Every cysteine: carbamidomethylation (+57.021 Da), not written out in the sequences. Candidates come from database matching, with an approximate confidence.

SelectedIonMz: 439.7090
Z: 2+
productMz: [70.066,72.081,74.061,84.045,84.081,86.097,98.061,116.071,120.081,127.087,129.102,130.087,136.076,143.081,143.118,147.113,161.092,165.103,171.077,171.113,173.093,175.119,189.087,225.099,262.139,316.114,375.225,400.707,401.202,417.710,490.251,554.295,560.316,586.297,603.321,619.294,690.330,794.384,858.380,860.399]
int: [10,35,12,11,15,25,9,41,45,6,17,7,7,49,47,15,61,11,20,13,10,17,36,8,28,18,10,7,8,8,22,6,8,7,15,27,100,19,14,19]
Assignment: STAEDIDK (confidence 0.99)
Elemental formula: C35H59N9O17; Intensity explained: 51%; Cleavages seen: 6 of 7; Neutral mass: 877.403 Da; Order taken from the database: S1-T2
Assignments: immonium T (74.061), immonium E-H2O (84.045), immonium K-NH3 (84.081), immonium L/I (86.097), y1-H2O (129.102), y1-NH3 (130.087), y1 (147.113), a2 (161.092), b2-H2O (171.077), int. TA (173.093), b2 (189.087), y2 (262.139), int. AED (316.114), y3 (375.225), y4 (490.251), y5 (619.294), y6 (690.330)

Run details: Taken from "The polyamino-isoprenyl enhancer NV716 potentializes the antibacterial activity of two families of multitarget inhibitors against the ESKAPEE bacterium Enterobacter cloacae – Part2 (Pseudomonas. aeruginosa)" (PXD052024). Organism: Pseudomonas aeruginosa BWHPSA046. Proteolysis was carried out with trypsin. Instrument of acquisition: Q Exactive Plus. The peak lists were processed by MaxQuant, which moves fragments of known charge to their 1+ m/z.